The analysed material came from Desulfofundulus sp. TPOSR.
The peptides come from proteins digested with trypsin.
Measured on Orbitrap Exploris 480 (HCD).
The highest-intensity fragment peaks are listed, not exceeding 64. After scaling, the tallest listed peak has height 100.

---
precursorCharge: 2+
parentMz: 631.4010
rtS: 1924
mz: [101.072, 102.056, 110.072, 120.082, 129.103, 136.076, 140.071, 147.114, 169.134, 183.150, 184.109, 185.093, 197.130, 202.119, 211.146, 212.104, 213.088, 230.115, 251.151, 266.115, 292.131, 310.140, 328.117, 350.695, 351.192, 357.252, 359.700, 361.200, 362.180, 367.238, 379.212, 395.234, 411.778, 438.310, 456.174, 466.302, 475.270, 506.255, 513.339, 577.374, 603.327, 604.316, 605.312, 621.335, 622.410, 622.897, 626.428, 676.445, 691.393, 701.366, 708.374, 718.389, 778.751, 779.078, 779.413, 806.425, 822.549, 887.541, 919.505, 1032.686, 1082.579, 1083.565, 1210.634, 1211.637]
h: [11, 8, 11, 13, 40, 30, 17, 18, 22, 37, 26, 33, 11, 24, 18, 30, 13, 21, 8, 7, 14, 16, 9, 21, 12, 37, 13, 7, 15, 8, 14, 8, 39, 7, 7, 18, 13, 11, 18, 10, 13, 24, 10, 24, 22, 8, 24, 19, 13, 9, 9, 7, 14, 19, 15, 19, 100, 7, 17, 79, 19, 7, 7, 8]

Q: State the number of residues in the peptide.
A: It contains 12 residues.

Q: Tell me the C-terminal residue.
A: Lysine, i.e. K.

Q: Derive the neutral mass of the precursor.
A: 1260.787 Da, the result of (m/z minus 1.00728) times 2.

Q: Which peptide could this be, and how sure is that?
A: QTPLPVIGVPIK (prob. 99%)

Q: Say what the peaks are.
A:
822.549 y8+
1032.686 y10+
129.103 y1-H2O+
411.778 y8++
357.252 y3+
212.104 b2-H2O+
202.119 a2+
626.428 y6+
230.115 b2+
466.302 PVIGV internal
147.114 y1+
513.339 y5+
310.140 b3-NH3+
213.088 b2-NH3+
101.072 a1+
577.374 PLPVIG internal
367.238 PVIG internal
887.541 b9-H2O+
438.310 y4-H2O+

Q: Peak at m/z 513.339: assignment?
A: That peak, m/z 513.339, is y5+: the last 5 residues (GVPIK), charge 1+.

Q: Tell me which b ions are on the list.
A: b2.

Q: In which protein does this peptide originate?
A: N5-carboxyaminoimidazole ribonucleotide mutase (purE, A0A6N7IWD3, Desulfofundulus thermobenzoicus), residues 79 to 90; it is shared, with other genes numbering 1.

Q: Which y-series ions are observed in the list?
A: y1, y3, y5, y6, y8 and y10.